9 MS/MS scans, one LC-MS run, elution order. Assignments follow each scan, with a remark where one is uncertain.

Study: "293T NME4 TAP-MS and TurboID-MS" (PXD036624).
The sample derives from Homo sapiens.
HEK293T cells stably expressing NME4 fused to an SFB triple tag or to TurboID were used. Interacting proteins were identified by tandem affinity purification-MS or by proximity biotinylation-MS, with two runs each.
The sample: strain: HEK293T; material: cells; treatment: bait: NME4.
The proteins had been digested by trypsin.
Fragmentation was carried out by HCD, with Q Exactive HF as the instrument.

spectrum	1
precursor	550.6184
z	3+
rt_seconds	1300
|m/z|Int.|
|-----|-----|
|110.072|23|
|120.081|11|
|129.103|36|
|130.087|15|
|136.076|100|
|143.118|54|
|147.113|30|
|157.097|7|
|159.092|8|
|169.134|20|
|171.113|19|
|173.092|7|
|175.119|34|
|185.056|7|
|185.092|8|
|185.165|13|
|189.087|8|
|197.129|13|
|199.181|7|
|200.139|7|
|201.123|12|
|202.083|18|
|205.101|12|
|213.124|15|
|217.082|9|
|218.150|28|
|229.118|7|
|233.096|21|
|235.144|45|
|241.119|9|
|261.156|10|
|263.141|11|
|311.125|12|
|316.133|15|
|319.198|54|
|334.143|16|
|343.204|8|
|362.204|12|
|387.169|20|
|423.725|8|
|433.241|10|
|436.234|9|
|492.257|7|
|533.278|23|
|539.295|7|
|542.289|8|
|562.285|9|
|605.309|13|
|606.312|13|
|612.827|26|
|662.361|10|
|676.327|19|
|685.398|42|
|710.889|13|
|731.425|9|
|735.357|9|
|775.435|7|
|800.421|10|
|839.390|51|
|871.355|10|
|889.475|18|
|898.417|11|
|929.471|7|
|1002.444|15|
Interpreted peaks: 175.12 y1, 731.43 y6, 423.73 y7++, 492.26 y8++, 612.83 y11++, 662.36 y12++, 710.89 y13++, 202.08 a2, 110.07 imm(H)
Potential peptides:
  NDPVGAIHN[+0.9840]AESLRR 0.85
Mods: deamidation on N9
Molecular formula: C68H112N24O24

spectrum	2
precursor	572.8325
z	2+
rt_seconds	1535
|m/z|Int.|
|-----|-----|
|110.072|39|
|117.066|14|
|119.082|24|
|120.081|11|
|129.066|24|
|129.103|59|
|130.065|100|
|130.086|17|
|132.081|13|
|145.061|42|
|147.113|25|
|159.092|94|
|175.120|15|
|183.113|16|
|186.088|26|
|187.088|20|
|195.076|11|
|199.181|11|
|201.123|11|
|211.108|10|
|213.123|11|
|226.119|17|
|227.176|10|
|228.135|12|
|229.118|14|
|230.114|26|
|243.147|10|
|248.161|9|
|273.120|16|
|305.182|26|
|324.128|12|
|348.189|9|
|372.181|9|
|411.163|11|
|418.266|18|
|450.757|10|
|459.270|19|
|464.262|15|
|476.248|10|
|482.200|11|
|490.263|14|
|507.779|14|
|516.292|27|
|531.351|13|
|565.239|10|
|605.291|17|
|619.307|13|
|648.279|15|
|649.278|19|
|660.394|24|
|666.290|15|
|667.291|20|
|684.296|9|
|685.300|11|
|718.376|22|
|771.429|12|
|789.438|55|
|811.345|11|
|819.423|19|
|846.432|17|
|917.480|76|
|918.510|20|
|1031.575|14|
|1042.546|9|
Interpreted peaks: 147.11 y1, 248.16 y2, 305.18 y3, 418.27 y4, 531.35 y5, 660.39 y6, 789.44 y7, 459.27 y8++, 1031.58 y9, 516.29 y9++, 228.14 b2, 129.10 y1-H2O, 130.09 y1-NH3, 771.43 y7-H2O, 450.76 y8-NH3++, 507.78 y9-NH3++, 211.11 b2-NH3
Potential peptides:
  INKEELLGTK 0.99
Mods: none
Molecular formula: C50H89N13O17

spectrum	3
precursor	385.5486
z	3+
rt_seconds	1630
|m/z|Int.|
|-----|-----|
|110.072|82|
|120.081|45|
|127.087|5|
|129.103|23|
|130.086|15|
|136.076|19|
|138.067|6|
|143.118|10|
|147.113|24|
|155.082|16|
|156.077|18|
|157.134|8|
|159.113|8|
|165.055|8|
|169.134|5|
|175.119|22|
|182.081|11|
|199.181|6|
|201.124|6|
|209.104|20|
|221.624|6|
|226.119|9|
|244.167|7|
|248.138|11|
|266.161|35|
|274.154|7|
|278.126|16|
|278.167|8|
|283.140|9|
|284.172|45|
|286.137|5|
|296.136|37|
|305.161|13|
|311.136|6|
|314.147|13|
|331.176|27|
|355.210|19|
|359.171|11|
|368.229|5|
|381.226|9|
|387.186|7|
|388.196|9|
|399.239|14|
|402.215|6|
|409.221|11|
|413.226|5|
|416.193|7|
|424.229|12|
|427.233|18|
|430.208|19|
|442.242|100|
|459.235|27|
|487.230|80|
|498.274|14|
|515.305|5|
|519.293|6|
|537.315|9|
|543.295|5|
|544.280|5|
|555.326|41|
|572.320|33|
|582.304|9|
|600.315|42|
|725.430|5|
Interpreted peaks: 147.11 y1, 284.17 y2, 355.21 y3, 442.24 y4, 221.62 y4++, 555.33 y5, 278.17 y5++, 725.43 y7, 359.17 b4, 430.21 b5, 487.23 b6, 600.32 b7, 129.10 y1-H2O, 130.09 y1-NH3, 266.16 y2-H2O, 424.23 y4-H2O, 537.32 y5-H2O, 582.30 b7-H2O, 331.18 a4, 402.22 a5, 459.24 a6, 572.32 a7, 127.09 internal T[-18.0106]A-CO, 155.08 internal T[-18.0106]A, 201.12 internal LS, 209.10 internal AH, 226.12 internal T[-18.0106]AA, 278.13 internal SAH-H2O, 283.14 internal T[-18.0106]AAG, 296.14 internal SAH, 409.22 internal LSAH, 110.07 imm(H), 120.08 imm(F)
Potential peptides:
  GFT[-18.0106]AAGILSAHK 0.80

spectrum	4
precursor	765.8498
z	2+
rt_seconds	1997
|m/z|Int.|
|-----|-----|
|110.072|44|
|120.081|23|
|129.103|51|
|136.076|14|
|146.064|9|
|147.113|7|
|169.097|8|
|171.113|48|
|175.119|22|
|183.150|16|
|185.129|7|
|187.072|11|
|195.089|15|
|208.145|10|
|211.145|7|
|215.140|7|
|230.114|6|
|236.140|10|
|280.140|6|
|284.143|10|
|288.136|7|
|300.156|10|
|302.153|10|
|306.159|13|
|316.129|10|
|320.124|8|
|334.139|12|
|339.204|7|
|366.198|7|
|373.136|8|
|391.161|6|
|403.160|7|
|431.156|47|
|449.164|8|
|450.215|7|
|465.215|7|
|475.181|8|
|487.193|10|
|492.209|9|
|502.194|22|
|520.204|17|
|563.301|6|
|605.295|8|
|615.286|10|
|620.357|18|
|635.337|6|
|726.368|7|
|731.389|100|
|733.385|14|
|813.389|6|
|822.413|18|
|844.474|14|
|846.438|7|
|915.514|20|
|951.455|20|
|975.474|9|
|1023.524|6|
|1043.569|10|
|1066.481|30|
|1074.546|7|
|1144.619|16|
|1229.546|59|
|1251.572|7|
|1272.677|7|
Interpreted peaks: 175.12 y1, 620.36 y5, 822.41 y7, 951.46 y8, 1066.48 y9, 1229.55 y10, 302.15 b2, 465.22 b3, 284.14 b2-H2O, 146.06 a1, 120.08 imm(F), 136.08 imm(Y)
Potential peptides:
  [+26.0157]-M[+15.9949]KYDESDNAFIR 0.80

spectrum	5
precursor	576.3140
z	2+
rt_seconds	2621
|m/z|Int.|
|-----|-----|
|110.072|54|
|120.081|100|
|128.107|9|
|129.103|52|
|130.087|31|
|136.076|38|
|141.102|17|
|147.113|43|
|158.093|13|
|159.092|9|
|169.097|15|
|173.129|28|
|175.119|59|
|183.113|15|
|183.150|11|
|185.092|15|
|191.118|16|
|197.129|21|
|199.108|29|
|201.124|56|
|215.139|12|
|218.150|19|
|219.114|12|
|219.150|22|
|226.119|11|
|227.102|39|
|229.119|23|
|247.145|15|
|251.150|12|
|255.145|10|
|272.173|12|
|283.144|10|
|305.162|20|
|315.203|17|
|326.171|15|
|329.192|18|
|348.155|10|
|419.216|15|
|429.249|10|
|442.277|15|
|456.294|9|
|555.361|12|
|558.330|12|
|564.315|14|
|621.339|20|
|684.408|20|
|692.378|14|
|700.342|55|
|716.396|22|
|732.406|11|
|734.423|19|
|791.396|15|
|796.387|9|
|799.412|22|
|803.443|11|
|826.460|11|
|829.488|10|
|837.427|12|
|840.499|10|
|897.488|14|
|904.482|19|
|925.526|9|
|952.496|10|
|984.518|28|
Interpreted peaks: 147.11 y1, 218.15 y2, 315.20 y3, 429.25 y4, 826.46 y7, 925.53 y8, 227.10 b2, 326.17 b3, 837.43 b7, 419.22 b7++, 129.10 y1-H2O, 130.09 y1-NH3, 201.12 y2-NH3, 199.11 a2, 110.07 imm(H), 120.08 imm(F)
Potential peptides:
  PEVFHLNPAK 0.99
Mods: none
Molecular formula: C54H82N14O14

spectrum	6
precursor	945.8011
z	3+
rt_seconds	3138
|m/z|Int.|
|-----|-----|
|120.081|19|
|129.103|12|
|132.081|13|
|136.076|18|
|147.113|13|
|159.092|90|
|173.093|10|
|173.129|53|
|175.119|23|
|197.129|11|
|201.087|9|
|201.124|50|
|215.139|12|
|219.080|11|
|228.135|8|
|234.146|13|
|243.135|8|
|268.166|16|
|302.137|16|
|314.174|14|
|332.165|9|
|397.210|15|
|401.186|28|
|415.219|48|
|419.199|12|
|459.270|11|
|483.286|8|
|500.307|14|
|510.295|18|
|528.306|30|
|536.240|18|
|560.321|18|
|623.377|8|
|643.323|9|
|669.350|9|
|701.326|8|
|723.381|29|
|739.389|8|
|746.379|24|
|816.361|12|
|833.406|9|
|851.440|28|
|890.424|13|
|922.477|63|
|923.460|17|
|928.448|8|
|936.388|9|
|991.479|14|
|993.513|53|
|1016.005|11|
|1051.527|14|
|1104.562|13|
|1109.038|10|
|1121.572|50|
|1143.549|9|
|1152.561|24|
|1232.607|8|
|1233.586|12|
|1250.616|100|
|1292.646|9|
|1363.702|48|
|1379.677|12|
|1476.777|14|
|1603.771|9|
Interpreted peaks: 147.11 y1, 536.24 y4, 746.38 y6, 833.41 y7, 890.42 y8, 991.48 y9, 1104.56 y10, 1292.65 y12, 1379.68 y13, 1603.77 y15, 1016.01 y20++, 1051.53 y21++, 1109.04 y22++, 1152.56 y23++, 201.12 b2, 332.17 b3, 419.20 b4, 1232.61 b13, 129.10 y1-H2O, 1143.55 y23-H2O++, 401.19 b4-H2O, 173.13 a2
Potential peptides:
  SLMSISN[+0.9840]AGSGLLSHSSTLTGSPIMEEK 0.98
Mods: deamidation on N7
Molecular formula: C118H199N31O45S2

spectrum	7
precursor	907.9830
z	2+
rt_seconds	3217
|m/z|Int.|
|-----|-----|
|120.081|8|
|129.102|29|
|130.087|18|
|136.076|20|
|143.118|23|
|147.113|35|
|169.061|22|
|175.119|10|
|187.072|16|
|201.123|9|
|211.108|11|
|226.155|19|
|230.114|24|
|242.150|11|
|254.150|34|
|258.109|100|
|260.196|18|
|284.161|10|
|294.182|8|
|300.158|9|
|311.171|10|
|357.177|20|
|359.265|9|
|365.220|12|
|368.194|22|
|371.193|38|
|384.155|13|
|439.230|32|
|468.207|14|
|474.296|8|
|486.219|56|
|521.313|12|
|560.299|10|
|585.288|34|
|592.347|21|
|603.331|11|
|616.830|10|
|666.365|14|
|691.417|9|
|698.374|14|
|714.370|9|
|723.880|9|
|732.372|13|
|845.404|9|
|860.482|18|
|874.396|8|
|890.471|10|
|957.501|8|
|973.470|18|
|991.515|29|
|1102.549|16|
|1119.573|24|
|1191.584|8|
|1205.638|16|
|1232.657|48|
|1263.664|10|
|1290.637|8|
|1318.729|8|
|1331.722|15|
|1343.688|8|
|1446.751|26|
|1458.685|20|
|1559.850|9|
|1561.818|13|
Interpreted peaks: 147.11 y1, 294.18 y2, 365.22 y3, 521.31 y5, 592.35 y6, 691.42 y7, 1263.66 y12, 1561.82 y16, 254.15 b2, 311.17 b3, 368.19 b4, 439.23 b5, 129.10 y1-H2O, 130.09 y1-NH3, 226.16 a2, 242.15 internal GAL, 371.19 internal GALE, 120.08 imm(F)
Potential peptides:
  [+26.0157]-VQGGALEDSQLVAGVAFK 0.90
Mods: an acetaldehyde adduct on the N-terminus

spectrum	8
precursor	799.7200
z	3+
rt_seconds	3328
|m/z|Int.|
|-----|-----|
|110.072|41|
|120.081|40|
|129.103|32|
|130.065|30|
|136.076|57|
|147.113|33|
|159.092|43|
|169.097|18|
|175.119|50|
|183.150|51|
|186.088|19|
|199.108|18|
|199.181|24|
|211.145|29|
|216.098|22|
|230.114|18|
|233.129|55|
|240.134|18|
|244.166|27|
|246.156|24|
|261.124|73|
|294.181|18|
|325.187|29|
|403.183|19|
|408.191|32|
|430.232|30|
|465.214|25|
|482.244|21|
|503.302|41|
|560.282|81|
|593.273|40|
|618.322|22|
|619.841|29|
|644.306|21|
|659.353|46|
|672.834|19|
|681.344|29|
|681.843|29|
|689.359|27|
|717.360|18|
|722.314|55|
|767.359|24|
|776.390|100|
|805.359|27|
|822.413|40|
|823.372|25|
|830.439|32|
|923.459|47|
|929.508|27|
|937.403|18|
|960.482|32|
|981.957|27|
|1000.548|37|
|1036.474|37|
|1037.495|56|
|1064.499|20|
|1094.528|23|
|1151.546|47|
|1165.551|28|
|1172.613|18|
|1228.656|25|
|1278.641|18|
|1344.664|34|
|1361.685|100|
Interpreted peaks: 175.12 y1, 618.32 y5, 689.36 y6, 776.39 y7, 923.46 y8, 1037.50 y9, 1151.55 y10, 1361.69 y12, 681.34 y12++, 261.12 b2, 408.19 b3, 465.21 b4, 593.27 b5, 722.31 b6, 937.40 b8, 1036.47 b9, 1344.66 y12-NH3, 672.83 y12-NH3++, 805.36 b7-H2O, 233.13 a2, 183.15 internal PL-CO, 186.09 internal GQ, 211.15 internal PL, 216.10 internal TN, 325.19 internal PLN, 120.08 imm(F), 136.08 imm(Y), 681.84 y12++ M+1
Potential peptides:
  [+26.0157]-YAFGQETNVPLNNFSADQVTR 0.85
Mods: an acetaldehyde adduct on the N-terminus

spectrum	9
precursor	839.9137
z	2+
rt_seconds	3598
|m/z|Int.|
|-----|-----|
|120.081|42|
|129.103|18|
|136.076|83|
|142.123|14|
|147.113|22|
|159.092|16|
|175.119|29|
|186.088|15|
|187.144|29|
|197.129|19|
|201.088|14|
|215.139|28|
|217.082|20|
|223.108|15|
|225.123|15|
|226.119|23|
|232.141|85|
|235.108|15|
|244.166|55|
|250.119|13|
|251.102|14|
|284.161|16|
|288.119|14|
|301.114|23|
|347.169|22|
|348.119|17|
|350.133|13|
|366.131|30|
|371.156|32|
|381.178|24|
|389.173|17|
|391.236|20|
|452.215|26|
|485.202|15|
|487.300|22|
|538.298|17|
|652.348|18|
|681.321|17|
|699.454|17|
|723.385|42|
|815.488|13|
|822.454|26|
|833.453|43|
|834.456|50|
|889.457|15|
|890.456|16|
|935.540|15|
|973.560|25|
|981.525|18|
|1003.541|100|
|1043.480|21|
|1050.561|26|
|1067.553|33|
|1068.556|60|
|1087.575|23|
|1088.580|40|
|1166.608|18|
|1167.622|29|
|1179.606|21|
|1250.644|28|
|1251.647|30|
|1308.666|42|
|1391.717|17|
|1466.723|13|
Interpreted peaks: 175.12 y1, 487.30 y4, 699.45 y6, 1087.58 y10, 1250.64 y11, 301.11 b3, 136.08 imm(Y), 1251.65 y11 M+1
Potential peptides:
  ADNAGYDSADLVAQLR 0.60